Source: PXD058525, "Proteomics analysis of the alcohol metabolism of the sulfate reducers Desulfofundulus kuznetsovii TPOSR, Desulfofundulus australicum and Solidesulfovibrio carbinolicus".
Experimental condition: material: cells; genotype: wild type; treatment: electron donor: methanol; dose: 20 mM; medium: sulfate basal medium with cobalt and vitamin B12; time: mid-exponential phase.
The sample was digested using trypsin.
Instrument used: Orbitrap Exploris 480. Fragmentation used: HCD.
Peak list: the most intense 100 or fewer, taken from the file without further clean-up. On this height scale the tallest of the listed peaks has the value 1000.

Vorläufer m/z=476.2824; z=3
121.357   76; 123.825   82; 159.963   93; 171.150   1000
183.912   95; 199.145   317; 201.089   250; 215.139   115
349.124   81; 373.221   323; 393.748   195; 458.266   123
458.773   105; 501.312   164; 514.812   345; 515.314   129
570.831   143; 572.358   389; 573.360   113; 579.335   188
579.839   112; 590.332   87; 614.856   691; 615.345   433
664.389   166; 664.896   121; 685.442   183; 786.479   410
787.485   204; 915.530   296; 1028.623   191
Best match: VVAELETLAKPTR [secure]
Elemental formula: C63H111N17O20; Calculated monoisotopic mass: 1425.8191 Da; Precursor error: +4.4 ppm; Bonds covered: 10 of 12; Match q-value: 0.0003; From protein: Chaperonin GroEL (groL, A0A4V0YRB5); Protein positions: 127-139; Measured neutral mass: 1425.825 Da
Peak labels:
ion	m/z
a2	171.150
b2	199.145
AE internal	201.089
TL internal	215.139
y3	373.221
y7^2	393.748
y8^2	458.266
y4	501.312
y9^2	514.812
y9^2 isotope	515.314
y10-17^2	570.831
y5	572.358
y5 isotope	573.360
y10^2	579.335
y10^2 isotope	579.839
y11^2	614.856
y12^2	664.389
y12^2 isotope	664.896
y6	685.442
y7	786.479
y7 isotope	787.485
y8	915.530
y9	1028.623